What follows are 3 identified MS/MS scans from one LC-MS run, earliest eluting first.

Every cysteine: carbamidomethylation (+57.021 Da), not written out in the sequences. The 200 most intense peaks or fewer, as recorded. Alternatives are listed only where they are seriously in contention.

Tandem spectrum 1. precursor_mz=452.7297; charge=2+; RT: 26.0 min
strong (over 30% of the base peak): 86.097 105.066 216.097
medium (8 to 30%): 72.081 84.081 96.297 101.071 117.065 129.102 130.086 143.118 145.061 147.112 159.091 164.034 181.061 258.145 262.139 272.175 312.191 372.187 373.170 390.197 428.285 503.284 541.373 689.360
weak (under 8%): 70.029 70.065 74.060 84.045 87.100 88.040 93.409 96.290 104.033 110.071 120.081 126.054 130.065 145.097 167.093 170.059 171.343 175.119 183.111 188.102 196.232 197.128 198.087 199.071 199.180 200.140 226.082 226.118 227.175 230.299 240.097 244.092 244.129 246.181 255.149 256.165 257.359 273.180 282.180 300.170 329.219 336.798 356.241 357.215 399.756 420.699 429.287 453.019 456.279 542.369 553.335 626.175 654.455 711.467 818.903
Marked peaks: 147.112 (y1 +K); 262.139 (y2 +D); 390.197 (y3 +Q); 503.284 (y4 +L); 689.360 (y5 +W); 216.097 (b2 +SQ); 129.102 (y1-H2O); 130.086 (y1-NH3); 244.129 (y2-H2O); 372.187 (y3-H2O); 373.170 (y3-NH3); 198.087 (b2-H2O); 199.071 (b2-NH3); 188.102 (a2); 84.045 (imm(Q-NH3)); 84.081 (imm(K-NH3)); 86.097 (imm(L/I)); 88.040 (imm(D)); 101.071 (imm(Q)); 159.091 (imm(W)); 87.100 (imm(L/I)+i)
Proposed peptides:
- SQWLQDK: 99%
Modifications: none
Precursor mass error: -0.2 ppm
Matched intensity: 47%
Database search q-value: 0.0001

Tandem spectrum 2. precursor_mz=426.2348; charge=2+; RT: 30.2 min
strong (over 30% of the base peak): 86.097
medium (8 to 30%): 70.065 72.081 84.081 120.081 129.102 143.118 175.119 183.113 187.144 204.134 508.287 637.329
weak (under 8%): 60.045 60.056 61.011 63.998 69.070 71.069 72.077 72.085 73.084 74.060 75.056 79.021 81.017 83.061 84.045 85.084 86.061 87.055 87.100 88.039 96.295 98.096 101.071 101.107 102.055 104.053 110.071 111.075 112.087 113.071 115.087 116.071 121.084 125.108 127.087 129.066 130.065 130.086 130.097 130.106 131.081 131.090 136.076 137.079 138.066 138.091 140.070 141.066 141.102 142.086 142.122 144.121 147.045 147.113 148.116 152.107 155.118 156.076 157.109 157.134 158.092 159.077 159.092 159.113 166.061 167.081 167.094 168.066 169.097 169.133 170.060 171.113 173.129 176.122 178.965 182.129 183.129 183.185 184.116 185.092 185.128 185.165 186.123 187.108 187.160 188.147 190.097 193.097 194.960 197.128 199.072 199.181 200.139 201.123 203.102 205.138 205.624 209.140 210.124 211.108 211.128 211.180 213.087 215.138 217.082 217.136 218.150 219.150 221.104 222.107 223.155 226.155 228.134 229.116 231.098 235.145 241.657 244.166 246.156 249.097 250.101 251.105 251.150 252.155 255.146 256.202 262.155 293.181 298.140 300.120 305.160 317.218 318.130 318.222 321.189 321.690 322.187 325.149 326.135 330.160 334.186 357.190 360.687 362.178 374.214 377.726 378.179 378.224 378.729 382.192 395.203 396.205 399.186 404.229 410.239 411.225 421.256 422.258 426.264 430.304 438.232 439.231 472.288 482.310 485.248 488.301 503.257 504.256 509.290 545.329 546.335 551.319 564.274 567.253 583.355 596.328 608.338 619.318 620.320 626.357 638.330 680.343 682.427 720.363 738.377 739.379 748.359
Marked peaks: 175.119 (y1 +R); 322.187 (y2 +F); 421.256 (y3 +V); 508.287 (y4 +S); 637.329 (y5 +E); 738.377 (y6 +T); 215.138 (b2 +IT); 157.109 (y1-H2O); 158.092 (y1-NH3); 305.160 (y2-NH3); 404.229 (y3-NH3); 619.318 (y5-H2O); 720.363 (y6-H2O); 360.687 (y6-H2O(2+)); 197.128 (b2-H2O); 187.144 (a2); 159.113 (SV-CO internal); 169.097 (SV-H2O internal); 187.108 (SV internal); 199.072 (ES-H2O internal); 203.102 (TE-CO internal); 213.087 (TE-H2O internal); 217.082 (ES internal); 231.098 (TE internal); 300.120 (TES-H2O internal); 318.130 (TES internal); 60.045 (imm(S)); 72.081 (imm(V)); 74.060 (imm(T)); 84.045 (imm(E-H2O)); 86.097 (imm(L/I)); 102.055 (imm(E)); 112.087 (imm(R-NH3)); 120.081 (imm(F)); 73.084 (imm(V)+i); 87.100 (imm(L/I)+i); 121.084 (imm(F)+i); 176.122 (y1+i); 188.147 (a2+i); 422.258 (y3+i); 509.290 (y4+i); 620.320 (y5-H2O+i); 638.330 (y5+i); 739.379 (y6+i)
Proposed peptides:
- ITESVFR: 99%
Modifications: none
Precursor mass error: +0.2 ppm
Matched intensity: 47%
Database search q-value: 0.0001

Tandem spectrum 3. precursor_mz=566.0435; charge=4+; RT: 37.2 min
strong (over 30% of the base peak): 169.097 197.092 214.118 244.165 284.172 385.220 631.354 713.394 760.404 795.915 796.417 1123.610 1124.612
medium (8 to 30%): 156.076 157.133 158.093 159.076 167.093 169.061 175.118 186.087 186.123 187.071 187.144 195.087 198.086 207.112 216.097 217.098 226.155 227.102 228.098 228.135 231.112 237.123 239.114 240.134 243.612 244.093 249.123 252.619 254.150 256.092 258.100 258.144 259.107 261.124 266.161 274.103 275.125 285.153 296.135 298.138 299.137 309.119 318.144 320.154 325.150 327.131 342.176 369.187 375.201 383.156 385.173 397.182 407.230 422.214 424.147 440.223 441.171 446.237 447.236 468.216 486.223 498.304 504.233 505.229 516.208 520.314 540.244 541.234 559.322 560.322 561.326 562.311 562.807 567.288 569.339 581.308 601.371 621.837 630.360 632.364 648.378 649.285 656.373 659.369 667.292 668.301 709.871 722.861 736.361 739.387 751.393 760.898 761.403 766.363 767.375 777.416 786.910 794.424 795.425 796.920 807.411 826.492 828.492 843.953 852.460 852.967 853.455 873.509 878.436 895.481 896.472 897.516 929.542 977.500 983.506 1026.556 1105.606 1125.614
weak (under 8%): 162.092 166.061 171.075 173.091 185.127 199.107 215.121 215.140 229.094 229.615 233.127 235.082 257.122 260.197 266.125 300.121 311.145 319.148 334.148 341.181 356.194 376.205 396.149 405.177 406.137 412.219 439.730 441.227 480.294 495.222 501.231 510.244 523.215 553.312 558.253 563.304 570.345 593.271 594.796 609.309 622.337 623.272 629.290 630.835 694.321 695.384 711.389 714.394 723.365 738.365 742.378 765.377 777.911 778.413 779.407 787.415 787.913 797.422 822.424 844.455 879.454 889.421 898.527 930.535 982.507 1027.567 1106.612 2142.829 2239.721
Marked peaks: 284.172 (y2 +HK); 385.220 (y3 +T); 498.304 (y4 +L); 569.339 (y5 +A); 656.373 (y6 +S); 713.394 (y7 +G); 897.516 (y9 +AL); 1026.556 (y10 +E); 1123.610 (y11 +P); 562.311 (y11(2+)); 630.835 (y12(2+) +H); 709.871 (y14(2+) +TG); 760.404 (y15(2+) +T); 795.915 (y16(2+) +A); 852.460 (y17(2+) +L); 214.118 (b2 +VN); 285.153 (b3 +A); 558.253 (b6 +DGT); 742.378 (b8 +LA); 266.161 (y2-H2O); 480.294 (y4-H2O); 695.384 (y7-H2O); 1105.606 (y11-H2O); 621.837 (y12-H2O(2+)); 751.393 (y15-H2O(2+)); 786.910 (y16-H2O(2+)); 843.953 (y17-NH3(2+)); 197.092 (b2-NH3); 383.156 (b4-NH3); 540.244 (b6-H2O); 186.123 (a2); 198.086 (GSA-H2O internal); 216.097 (GSA internal); 240.134 (LGS-H2O internal); 244.093 (ADG internal); 256.092 (DGT-H2O internal); 258.144 (LGS internal); 274.103 (DGT internal); 296.135 (TGH internal); 298.138 (PEA internal); 397.182 (TTGH internal); 215.121 (b2+i); 562.807 (y11(2+)+i); 563.304 (y11(2+)+2i); 570.345 (y5+i); 622.337 (y12-H2O(2+)+i); 714.394 (y7+i); 787.415 (y16-H2O(2+)+i); 787.913 (y16-H2O(2+)+2i); 796.417 (y16(2+)+i); 796.920 (y16(2+)+2i); 797.422 (y16(2+)+3i); 844.455 (y17-NH3(2+)+i); 852.967 (y17(2+)+i); 898.527 (y9+i); 1027.567 (y10+i); 1106.612 (y11-H2O+i); 1124.612 (y11+i); 1125.614 (y11+2i)
Proposed peptides:
- VNADGTLATTGHPEALGSALTHK: 99%
Modifications: none
Precursor mass error: +0.1 ppm
Matched intensity: 38%
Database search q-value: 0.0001

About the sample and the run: Source species: Escherichia coli. Protein cleavage by trypsin. Run on Q Exactive, fragmented with HCD.